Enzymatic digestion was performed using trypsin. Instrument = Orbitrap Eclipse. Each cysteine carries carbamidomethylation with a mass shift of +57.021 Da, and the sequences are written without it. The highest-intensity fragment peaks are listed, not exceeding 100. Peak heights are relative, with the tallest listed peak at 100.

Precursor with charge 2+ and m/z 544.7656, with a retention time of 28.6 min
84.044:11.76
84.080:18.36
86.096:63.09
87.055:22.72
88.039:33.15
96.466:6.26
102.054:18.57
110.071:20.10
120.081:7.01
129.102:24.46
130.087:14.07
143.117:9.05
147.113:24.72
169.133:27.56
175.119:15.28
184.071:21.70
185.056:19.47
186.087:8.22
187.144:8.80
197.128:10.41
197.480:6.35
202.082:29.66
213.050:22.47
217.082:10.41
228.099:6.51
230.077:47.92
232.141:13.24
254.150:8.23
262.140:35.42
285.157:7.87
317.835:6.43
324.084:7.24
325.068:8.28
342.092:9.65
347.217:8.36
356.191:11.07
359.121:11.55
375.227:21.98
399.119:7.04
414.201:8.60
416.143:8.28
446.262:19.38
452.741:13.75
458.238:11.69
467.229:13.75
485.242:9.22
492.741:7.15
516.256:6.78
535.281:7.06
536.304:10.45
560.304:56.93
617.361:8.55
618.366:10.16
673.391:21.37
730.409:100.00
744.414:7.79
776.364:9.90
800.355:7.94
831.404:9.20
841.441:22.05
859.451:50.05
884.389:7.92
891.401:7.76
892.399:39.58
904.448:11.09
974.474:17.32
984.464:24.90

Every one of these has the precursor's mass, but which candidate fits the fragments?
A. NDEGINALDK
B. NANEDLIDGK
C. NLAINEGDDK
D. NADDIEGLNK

Answer: A (NDEGINALDK).

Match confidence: very high
Ion assignments: y1 at 147.113, y2 at 262.140, y3 at 375.227, y4 at 446.262, y5 at 560.304, y6 at 673.391, y7 at 730.409, y8 at 859.451, y9 at 974.474, b2 at 230.077, b3 at 359.121, b4 at 416.143, y1-H2O at 129.102, y1-NH3 at 130.087, y8-H2O at 841.441, b2-NH3 at 213.050, b3-NH3 at 342.092, b4-NH3 at 399.119, a1 at 87.055, a2 at 202.082, internal-NA at 186.087, internal-GIN at 285.157, internal-GINA at 356.191, internal-EGIN at 414.201, imm E-H2O at 84.044, imm K-NH3 at 84.080, imm L/I at 86.096, imm D at 88.039, imm E at 102.054